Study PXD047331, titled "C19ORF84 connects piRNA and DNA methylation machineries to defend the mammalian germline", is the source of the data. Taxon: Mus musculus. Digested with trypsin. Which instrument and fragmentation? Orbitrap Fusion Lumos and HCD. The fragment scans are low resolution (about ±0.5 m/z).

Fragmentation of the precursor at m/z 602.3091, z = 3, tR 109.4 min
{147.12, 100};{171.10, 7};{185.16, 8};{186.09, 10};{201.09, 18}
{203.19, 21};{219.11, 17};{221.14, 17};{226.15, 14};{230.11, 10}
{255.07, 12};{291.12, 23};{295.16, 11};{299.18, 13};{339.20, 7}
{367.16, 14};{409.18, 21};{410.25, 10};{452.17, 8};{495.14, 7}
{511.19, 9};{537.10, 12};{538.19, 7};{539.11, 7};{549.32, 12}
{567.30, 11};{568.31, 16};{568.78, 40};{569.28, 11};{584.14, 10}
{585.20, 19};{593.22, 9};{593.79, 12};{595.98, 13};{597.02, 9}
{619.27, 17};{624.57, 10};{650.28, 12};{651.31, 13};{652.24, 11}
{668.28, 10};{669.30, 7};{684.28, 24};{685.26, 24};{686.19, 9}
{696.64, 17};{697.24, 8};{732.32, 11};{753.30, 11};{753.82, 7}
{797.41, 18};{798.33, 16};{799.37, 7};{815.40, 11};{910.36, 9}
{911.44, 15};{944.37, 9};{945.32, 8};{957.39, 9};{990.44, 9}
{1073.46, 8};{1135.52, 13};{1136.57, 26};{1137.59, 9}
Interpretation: FRDLSIEEYTQIYK
Match confidence: very likely, 90%
PTMs: none; Precursor error: +0.6 ppm; Share of listed intensity explained: 25%; Backbone bonds with an ion: 5 of 13; Source protein: Probable arginine--tRNA ligase, mitochondrial (Rars2, Q3U186); Residues: 244-257; Neutral mass: 1803.905 Da; Order not shown by the fragments: F1-S5, Y9-Y13
Labelled peaks: 147.12 -> y1; 797.41 -> y6-H2O; 619.27 -> b5; 568.31 -> b9-H2O^2; 1135.52 -> b9-H2O; 593.79 -> y9^2; 815.40 -> y6; 732.32 -> b6; 944.37 -> y7; 990.44 -> b8; 1073.46 -> y8